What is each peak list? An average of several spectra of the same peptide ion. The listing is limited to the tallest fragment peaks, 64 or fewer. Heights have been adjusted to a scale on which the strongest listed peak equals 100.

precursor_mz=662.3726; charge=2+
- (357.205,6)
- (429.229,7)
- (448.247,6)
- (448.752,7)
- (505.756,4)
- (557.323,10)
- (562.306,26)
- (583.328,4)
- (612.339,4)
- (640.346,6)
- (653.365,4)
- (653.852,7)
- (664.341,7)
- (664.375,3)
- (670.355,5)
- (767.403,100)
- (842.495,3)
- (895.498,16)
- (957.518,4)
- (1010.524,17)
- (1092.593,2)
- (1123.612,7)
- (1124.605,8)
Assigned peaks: y5+ at 583.328, y6+ at 670.355, y7+ at 767.403, y8+ at 895.498, y8++ at 448.247, y9+ at 1010.524, y10+ at 1123.612, y10++ at 562.306, b4+ at 429.229, b5+ at 557.323, b10+ at 1092.593, prec-H2O++ at 653.365, prec-NH3++ at 653.852, LDK internal at 357.205, y8++ 13C at 448.752, y10+ 13C at 1124.605
Candidates:
1. TVLDKPSTHIGR | 0.99
Chemical formula: C57H98N18O18
Calculated mass: 1322.7306 Da
Matched intensity: 88%

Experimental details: The biological material was derived from Zea mays. Precursor fragmentation: CID.